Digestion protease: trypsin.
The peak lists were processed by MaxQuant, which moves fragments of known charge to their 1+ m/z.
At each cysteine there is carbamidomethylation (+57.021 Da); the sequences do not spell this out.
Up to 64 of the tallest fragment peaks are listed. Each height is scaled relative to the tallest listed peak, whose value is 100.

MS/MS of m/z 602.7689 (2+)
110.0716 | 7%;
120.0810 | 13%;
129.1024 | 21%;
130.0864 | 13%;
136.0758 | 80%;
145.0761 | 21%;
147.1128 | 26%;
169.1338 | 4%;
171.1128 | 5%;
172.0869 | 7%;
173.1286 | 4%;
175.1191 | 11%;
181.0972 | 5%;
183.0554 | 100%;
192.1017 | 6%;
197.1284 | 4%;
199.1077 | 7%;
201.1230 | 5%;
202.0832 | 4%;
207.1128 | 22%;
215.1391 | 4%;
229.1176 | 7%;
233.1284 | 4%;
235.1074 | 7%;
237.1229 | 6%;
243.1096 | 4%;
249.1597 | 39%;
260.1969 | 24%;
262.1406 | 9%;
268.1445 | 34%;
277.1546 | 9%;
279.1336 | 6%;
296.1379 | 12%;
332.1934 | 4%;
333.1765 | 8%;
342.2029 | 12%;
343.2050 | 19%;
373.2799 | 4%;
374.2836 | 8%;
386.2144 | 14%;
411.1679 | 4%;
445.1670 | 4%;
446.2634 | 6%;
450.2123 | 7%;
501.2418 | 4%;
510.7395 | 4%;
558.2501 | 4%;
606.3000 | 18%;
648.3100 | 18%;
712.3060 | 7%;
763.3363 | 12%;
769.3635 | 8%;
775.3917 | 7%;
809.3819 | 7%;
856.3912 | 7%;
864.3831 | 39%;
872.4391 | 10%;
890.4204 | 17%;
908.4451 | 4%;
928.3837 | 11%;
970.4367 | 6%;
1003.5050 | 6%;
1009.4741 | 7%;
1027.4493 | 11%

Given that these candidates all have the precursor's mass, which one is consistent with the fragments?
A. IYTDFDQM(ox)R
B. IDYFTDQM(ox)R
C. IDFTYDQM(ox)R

It is A, IYTDFDQM(ox)R. Matched b and y ions by option: 5 for A, 3 for B and 3 for C.

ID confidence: 95%
Peak assignments:
- 120.08: immonium F
- 136.08: immonium Y
- 175.12: y1
- 249.16: a2
- 277.15: b2
- 386.21: y3-CH4SO
- 450.21: y3
- 501.24: y4-CH4SO
- 648.31: y5-CH4SO
- 712.31: y5
- 763.34: y6-CH4SO
- 864.38: y7-CH4SO
- 928.38: y7
- 1027.45: y8-CH4SO